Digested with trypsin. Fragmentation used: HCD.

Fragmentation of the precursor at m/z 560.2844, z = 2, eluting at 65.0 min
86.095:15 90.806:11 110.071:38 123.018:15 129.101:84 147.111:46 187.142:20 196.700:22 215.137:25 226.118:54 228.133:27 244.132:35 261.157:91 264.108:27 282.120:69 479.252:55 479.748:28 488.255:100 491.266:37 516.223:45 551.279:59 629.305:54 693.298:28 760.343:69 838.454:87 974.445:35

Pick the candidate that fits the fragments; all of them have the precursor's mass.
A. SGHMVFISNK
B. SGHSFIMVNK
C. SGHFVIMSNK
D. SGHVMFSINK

SGHSFIMVNK, candidate B.

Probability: 99%
Explained peaks:
86.095,imm(L/I)
110.071,imm(H)
129.101,y1-H2O
147.111,y1
244.132,y2-NH3
261.157,y2
264.108,b3-H2O
282.120,b3
479.252,y8-H2O++
479.748,y8-NH3++
488.255,y8++
491.266,y4
516.223,b5
551.279,parent-H2O++
629.305,b6
760.343,b7
838.454,y7